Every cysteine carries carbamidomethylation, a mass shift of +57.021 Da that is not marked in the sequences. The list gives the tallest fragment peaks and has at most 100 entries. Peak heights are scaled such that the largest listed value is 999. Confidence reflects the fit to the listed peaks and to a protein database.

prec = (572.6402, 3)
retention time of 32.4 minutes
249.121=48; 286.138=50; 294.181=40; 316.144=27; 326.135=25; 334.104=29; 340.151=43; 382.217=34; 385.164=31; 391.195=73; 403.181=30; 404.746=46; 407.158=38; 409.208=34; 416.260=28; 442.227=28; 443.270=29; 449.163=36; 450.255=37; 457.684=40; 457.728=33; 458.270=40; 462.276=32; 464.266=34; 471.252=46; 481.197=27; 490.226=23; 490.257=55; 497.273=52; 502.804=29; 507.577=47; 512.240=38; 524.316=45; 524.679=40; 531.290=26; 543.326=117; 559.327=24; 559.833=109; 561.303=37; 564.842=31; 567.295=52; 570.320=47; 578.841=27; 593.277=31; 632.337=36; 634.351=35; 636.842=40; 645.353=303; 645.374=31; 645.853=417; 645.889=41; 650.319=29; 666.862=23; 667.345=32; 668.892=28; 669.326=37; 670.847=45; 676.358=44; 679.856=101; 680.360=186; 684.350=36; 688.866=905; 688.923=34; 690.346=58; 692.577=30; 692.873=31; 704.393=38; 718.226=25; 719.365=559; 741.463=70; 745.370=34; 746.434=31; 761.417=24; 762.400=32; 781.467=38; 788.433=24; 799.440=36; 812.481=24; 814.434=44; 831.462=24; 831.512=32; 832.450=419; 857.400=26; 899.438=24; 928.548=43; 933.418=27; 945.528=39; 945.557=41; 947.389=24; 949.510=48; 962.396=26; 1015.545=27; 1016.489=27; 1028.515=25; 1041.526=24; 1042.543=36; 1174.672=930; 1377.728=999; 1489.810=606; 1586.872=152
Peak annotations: 409.208 b4-H2O+, 497.273 y14+++, 543.326 y5+, 559.327 y10++, 578.841 y11-H2O++, 636.842 y12-NH3++, 645.353 y12++, 645.853 y12++ isotope, 679.856 y13-H2O++, 680.360 y13-NH3++, 688.866 y13++, 762.400 b15-H2O++, 781.467 y7-NH3+, 928.548 y8-NH3+, 945.557 y8+, 1174.672 y11+, 1489.810 y14+, 1586.872 y15+
Best match: EPISDGATFVRPASLR
Confidence in the match: 0.99
Molecular formula: C75H122N22O24
Calculated monoisotopic mass: 1714.9002 Da
Cleavages seen: 8 of 15
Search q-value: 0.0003
Protein match: TonB-dependent outer membrane receptor (CCNA_01149, A0A0H3C8R7)
Location: 101-116
Species: Caulobacter vibrioides
Observed mass: 1714.899 Da

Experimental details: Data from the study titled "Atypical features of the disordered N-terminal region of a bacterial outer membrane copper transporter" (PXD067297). The sample under study is from Caulobacter vibrioides NA1000. Peptides were produced with trypsin as the protease. Instrument of acquisition: timsTOF Pro.